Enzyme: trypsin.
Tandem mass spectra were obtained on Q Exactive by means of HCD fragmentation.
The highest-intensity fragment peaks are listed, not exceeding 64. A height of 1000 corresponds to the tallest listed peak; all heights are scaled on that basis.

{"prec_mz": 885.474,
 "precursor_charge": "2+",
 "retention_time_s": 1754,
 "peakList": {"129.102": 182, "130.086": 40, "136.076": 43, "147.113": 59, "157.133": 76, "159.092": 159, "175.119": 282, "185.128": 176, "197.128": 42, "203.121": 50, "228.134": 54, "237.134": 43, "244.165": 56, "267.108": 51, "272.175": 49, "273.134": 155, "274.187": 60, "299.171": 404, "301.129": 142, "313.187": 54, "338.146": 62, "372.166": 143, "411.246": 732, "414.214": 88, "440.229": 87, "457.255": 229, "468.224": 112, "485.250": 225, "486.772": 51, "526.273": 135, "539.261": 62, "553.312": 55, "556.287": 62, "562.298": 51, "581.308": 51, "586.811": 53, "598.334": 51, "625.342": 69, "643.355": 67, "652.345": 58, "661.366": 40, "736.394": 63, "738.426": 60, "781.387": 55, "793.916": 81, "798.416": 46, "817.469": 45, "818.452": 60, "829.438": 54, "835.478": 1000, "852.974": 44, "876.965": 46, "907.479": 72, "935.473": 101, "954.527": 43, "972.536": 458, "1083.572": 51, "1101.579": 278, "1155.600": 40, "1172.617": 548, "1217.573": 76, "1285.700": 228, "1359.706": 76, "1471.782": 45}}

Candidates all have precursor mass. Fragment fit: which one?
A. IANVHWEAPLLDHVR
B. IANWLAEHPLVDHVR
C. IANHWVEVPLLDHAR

B.

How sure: firm, 99%
Ions assigned: {"y_1": 175.12, "y_2": 274.19, "y_3": 411.25, "y_4": 526.27, "y_5": 625.34, "y_6": 738.43, "y_7": 835.48, "y_8": 972.54, "y_8 2+": 486.77, "y_9": 1101.58, "y_10": 1172.62, "y_10 2+": 586.81, "y_11": 1285.70, "y_11 2+": 643.36, "y_12": 1471.78, "y_12 2+": 736.39, "b_2": 185.13, "b_3": 299.17, "b_4": 485.25, "b_5": 598.33, "b_7": 798.42, "b_8": 935.47, "b_12": 1359.71, "y_7-H2O": 817.47, "y_7-NH3": 818.45, "y_8-H2O": 954.53, "y_9-H2O": 1083.57, "y_10-NH3": 1155.60, "b_4-NH3": 468.22, "b_5-NH3": 581.31, "b_6-NH3": 652.35, "b_7-NH3": 781.39, "a_2": 157.13, "a_4": 457.26, "a_8": 907.48, "precursor-NH3 2+": 876.97, "internal HV": 237.13, "internal EH": 267.11, "internal NW-CO": 273.13, "internal NW": 301.13, "internal AEH": 338.15, "internal ANW": 372.17, "internal NWL": 414.21, "internal PLVDH": 562.30, "internal PLVDHV": 661.37, "imm W": 159.09}